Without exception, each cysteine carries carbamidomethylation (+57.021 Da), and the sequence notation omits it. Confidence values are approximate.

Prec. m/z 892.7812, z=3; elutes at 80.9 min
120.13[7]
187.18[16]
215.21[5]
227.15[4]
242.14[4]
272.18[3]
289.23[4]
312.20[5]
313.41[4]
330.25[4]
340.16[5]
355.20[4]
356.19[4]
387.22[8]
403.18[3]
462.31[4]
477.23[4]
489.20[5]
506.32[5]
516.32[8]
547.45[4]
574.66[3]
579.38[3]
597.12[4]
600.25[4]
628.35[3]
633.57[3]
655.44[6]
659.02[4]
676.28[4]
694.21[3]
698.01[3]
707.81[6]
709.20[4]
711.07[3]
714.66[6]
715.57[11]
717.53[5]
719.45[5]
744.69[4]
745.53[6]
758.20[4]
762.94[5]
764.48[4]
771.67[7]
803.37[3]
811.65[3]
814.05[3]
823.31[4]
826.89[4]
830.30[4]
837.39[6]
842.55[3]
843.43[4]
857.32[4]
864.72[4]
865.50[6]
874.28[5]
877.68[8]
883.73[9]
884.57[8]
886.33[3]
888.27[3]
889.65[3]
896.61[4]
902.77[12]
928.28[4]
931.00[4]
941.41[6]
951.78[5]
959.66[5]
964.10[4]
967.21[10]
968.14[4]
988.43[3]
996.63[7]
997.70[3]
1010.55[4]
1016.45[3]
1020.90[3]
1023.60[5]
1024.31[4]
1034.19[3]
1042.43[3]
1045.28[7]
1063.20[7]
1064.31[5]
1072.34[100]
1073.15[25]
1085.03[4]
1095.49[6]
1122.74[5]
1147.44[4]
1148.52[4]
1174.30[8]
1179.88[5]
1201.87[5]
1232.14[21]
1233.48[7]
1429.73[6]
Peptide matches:
#1 TLDGFPLETVDQGRPNGVFGVGGESK, strong, 90%
Modifications: none
Chemical formula: C117H182N32O40
Precursor error: +1.0 ppm
Explained intensity: 31%
Bonds covered: 9 of 25
Protein match: RNA recognition motif-containing protein (TGME49_304760, S8GDK9)
Position in protein: 782-807
Organism: Toxoplasma gondii
Observed mass: 2675.322 Da
Residues whose order the peaks leave open: T1-L2, T9-R14, P15-V21, G22-K26
Annotation:
- y5, 477.23
- y12, 1147.44
- y18^2, 902.77
- y19^2, 967.21
- y20^2, 1023.60
- y21^2, 1072.34
- y23^2, 1174.30
- b2, 215.21
- b3, 330.25
- b4, 387.22
- b3-H2O, 312.20
- b5-H2O, 516.32
- a2, 187.18
- F immonium, 120.13

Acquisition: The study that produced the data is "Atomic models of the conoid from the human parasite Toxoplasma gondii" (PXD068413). Biological source: Toxoplasma gondii. Proteins were digested with trypsin. The data come from Orbitrap Eclipse. MS2 resolution: low (0.5 m/z tolerance).